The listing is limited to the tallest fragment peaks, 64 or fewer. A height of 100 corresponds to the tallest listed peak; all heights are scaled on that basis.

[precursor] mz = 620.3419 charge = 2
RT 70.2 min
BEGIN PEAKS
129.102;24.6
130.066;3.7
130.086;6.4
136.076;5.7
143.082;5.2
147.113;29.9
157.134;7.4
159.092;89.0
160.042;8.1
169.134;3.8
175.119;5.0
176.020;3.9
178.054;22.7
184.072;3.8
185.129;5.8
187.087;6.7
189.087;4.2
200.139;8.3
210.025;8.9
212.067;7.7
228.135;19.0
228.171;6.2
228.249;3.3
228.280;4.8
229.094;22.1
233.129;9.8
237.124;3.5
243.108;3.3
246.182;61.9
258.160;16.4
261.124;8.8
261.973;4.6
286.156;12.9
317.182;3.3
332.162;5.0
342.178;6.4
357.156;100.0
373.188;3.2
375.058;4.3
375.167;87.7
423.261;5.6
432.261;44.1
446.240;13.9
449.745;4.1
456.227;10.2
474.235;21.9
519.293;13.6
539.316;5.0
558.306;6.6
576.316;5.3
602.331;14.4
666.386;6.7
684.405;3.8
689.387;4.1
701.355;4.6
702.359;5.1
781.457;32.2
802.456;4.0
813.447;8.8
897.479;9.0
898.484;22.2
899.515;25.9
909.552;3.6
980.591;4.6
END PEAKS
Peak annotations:
129.102,y(1)-18
130.086,y(1)-17
136.076,immonium Y
147.113,y(1)
157.134,a(2)
185.129,b(2)
423.261,y(3)
666.386,y(6)
813.447,y(7)
Top hit: LANQFSGVYIK (90%)
Formula: C58H90N14O16
Monoisotopic mass: 1238.6659 Da
Mass error: +2.7 ppm
Explained intensity: 11%
Bond coverage: 5 of 10
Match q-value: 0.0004
Measured neutral mass: 1238.669 Da
Order not shown by the fragments: L1-A2, N3-Q4, S6-V8, Y9-I10

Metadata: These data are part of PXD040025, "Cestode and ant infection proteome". Species: Temnothorax nylanderi. The proteins underwent trypsin digestion. Mass spectrometer Q Exactive HF, fragmentation HCD.